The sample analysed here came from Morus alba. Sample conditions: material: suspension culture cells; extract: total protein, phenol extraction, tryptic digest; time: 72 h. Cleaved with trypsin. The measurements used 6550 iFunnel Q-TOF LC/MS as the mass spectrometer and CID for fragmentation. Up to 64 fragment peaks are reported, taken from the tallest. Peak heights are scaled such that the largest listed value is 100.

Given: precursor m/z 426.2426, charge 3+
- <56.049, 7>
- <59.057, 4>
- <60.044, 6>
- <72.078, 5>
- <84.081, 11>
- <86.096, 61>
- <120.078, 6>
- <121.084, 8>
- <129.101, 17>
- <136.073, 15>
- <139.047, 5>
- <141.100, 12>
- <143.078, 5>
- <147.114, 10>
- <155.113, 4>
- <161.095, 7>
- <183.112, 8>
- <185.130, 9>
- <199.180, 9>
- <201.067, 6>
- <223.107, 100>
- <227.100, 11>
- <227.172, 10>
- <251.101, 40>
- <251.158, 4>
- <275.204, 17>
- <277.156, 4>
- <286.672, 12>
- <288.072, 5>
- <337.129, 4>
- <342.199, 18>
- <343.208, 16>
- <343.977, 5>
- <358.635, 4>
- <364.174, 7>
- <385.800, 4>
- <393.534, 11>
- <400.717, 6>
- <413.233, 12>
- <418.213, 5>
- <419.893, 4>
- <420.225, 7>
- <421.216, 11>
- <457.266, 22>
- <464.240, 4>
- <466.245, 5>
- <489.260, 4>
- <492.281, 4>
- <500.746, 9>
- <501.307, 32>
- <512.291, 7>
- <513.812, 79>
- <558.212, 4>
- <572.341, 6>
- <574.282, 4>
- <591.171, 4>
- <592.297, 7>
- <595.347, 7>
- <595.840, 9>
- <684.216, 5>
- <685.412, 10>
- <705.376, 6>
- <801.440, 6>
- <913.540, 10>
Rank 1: SYILDIAPEKK (very high)
Mods: none; Elemental formula: C59H97N13O18; Mass error: -1.2 ppm; Intensity explained: 65%; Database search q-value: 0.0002; Measured neutral mass: 1275.706 Da; Order not shown by the fragments: L4-D5, P8-E9
What each peak is: 60.044: a1, 84.081: imm. K-NH3, 86.096: imm. L/I, 129.101: y1-H2O, 136.073: imm. Y, 147.114: y1, 185.130: IA internal, 223.107: a2, 251.101: b2, 251.158: y4(2+), 275.204: y2, 277.156: YI internal, 286.672: y5(2+), 342.199: ILD internal, 457.266: y8(2+), 501.307: y4, 513.812: y9(2+), 572.341: y5, 574.282: b5-H2O, 592.297: b5, 595.347: y10(2+), 685.412: y6, 705.376: b6, 913.540: y8